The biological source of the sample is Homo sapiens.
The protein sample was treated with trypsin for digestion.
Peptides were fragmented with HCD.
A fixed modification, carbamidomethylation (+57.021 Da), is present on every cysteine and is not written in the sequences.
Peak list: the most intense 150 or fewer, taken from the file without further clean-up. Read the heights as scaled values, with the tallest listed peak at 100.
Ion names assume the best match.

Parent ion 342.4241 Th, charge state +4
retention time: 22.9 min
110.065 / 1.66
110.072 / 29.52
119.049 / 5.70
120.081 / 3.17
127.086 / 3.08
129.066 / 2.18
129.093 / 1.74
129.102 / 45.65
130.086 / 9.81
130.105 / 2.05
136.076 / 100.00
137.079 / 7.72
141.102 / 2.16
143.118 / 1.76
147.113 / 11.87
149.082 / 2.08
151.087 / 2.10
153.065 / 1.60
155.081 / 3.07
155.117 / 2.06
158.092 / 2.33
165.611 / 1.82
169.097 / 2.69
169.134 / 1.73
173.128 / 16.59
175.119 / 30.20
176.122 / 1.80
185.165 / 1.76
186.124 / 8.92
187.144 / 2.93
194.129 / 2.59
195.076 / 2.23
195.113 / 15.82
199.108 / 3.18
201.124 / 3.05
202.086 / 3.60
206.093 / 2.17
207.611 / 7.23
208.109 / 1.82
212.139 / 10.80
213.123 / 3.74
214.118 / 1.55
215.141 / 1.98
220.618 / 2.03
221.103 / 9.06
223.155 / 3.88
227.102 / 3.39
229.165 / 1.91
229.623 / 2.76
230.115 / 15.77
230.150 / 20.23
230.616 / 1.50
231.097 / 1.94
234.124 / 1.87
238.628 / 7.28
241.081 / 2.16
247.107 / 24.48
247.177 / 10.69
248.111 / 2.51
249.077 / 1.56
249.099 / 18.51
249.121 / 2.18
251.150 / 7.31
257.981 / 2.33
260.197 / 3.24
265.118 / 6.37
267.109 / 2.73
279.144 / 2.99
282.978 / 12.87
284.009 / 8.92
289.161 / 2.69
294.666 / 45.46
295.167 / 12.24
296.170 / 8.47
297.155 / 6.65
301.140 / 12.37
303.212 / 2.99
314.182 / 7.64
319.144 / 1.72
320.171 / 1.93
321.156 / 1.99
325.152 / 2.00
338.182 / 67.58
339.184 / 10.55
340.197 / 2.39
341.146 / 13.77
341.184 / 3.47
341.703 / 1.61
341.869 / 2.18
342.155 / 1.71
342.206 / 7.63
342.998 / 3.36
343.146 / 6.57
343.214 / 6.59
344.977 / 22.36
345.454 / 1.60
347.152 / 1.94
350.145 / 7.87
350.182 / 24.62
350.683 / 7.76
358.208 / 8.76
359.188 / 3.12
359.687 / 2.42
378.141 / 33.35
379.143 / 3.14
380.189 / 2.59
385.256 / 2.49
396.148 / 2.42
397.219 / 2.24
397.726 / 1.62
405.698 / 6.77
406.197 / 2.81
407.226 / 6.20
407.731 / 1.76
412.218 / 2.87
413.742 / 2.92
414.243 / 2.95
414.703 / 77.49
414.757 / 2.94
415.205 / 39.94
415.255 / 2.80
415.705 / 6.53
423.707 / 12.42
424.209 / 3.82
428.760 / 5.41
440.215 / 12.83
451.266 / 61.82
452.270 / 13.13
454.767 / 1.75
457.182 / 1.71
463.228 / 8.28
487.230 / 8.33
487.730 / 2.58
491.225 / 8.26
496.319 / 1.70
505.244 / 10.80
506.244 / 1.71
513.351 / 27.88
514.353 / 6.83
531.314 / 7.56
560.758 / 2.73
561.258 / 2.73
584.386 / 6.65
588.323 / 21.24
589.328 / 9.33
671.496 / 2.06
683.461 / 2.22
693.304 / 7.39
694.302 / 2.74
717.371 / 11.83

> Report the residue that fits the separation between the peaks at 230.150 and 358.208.
Difference 128.058, in line with glutamine (Q) (residue mass 128.059).

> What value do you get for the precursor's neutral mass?
First m/z − 1.00728, then × 4: 1365.667 Da.

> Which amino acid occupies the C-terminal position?
Arginine, i.e. R.

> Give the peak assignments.
175.119 -> y1 +R; 338.182 -> y2 +Y; 451.266 -> y3 +I; 588.323 -> y4 +H; 294.666 -> y4^2; 717.371 -> y5 +E; 359.188 -> y5^2; 423.707 -> y6^2 +E; 505.244 -> y7^2 +Y; 230.150 -> b2 +KT; 358.208 -> b3 +Q; 158.092 -> y1-17; 320.171 -> y2-18; 321.156 -> y2-17; 350.182 -> y5-18^2; 414.703 -> y6-18^2; 560.758 -> y8-17^2; 212.139 -> b2-18; 213.123 -> b2-17; 340.197 -> b3-18; 223.155 -> int HI-28; 230.115 -> int TQ; 249.099 -> int EH-18; 251.150 -> int HI; 267.109 -> int EH; 378.141 -> int EEH-18; 396.148 -> int EEH; 110.072 -> immonium H; 136.076 -> immonium Y; 137.079 -> immonium Y+i; 176.122 -> y1+i; 295.167 -> y4^2+i; 339.184 -> y2+i; 350.683 -> y5-18^2+i; 359.687 -> y5^2+i; 379.143 -> int EEH-18+i; 415.205 -> y6-18^2+i; 415.705 -> y6-18^2+2i; 424.209 -> y6^2+i; 452.270 -> y3+i; 561.258 -> y8-17^2+i; 589.328 -> y4+i

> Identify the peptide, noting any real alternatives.
KTQYEEHIYR [0.99]

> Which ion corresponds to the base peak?
Identity of m/z 136.076: immonium Y - the immonium ion of tyrosine.